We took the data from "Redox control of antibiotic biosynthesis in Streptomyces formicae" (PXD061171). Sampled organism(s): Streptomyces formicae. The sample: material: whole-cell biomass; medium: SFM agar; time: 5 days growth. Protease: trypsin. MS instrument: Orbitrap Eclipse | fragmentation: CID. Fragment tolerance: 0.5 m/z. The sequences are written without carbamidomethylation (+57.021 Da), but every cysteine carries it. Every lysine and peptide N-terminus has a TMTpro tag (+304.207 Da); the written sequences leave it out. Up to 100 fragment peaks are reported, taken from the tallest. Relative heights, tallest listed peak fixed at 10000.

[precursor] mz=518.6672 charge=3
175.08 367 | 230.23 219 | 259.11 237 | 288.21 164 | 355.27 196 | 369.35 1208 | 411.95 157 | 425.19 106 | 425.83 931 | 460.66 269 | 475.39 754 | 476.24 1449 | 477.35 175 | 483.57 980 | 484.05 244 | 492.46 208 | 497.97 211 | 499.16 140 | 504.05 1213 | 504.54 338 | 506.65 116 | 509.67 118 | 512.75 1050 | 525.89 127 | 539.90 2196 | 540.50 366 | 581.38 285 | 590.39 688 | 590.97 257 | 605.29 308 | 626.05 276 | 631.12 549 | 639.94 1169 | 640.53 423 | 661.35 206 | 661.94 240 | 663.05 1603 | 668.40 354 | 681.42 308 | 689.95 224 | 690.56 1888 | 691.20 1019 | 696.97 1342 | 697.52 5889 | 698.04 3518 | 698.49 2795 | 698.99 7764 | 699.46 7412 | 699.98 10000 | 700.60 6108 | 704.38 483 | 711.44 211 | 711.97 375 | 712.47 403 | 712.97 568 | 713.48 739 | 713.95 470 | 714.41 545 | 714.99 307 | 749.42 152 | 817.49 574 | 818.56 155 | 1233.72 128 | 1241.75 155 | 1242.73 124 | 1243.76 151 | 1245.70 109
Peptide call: KIVETVTR
ID confidence: 90%
Modified residues: only the fixed ones
Elemental formula: C57[13C]14H126N14[15N]4O19
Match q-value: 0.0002
Protein match: 30S ribosomal protein S10 (rpsJ, A0ABY3WJH0)
Position in protein: 24-31
Taxon: Streptomyces formicae
Neutral mass: 1552.980 Da
Residues the ladder does not order: none
Assigned peaks: 175.08 [y(1)] | 476.24 [y(4)] | 605.29 [y(5)] | 704.38 [y(6)] | 817.49 [y(7)] | 369.35 [b(1)^2] | 425.83 [b(2)^2] | 475.39 [b(3)^2] | 539.90 [b(4)^2] | 590.39 [b(5)^2] | 639.94 [b(6)^2] | 690.56 [b(7)^2] | 259.11 [y(2)-17] | 581.38 [b(5)-18^2] | 681.42 [b(7)-18^2] | 512.75 [parent-18^3] | 477.35 [y(4)+i] | 818.56 [y(7)+i]